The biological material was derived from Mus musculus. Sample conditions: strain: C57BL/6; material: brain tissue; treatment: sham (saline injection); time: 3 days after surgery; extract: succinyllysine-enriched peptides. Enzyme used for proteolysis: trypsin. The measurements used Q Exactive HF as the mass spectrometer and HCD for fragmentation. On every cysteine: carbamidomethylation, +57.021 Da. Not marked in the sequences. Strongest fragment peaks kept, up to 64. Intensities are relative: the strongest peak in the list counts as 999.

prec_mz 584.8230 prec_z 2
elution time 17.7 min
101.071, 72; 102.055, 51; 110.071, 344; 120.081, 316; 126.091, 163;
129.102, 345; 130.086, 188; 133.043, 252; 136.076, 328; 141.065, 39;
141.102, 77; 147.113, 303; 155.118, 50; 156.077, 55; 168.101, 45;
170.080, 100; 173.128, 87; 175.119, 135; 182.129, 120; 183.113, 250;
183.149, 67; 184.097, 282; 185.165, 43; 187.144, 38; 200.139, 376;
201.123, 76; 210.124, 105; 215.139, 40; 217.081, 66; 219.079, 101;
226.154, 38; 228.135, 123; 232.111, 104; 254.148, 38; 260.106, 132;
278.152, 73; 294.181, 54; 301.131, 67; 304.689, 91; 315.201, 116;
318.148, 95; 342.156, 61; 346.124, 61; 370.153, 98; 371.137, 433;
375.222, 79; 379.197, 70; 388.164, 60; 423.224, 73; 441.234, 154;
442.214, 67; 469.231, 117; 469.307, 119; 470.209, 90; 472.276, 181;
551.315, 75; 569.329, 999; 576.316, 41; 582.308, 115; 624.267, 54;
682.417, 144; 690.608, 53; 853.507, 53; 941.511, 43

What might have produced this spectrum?
QVCVIPPK(+100.02)K, 90%

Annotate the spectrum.
101.07,a1
129.10,y1-H2O
130.09,y1-NH3
133.04,Imm-C(cam)
147.11,y1
200.14,a2
210.12,b2-H2O
228.14,b2
232.11,internal-VC-CO
260.11,internal-VC
370.15,b3-H2O
371.14,b3-NH3
375.22,y2
388.16,b3
423.22,internal-PPK(+100.02)
470.21,b4-NH3
472.28,y3
551.32,y4-H2O
569.33,y4
582.31,b5-H2O
682.42,y5
941.51,y7

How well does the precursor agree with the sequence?
The deviation from the calculated m/z of 584.8234 is -0.6 ppm.

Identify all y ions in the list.
y1, y2, y3, y4, y5 and y7.

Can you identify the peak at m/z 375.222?
m/z 375.222: y2, the last 2 residues (KK), charge 1+.

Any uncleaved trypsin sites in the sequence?
None were missed.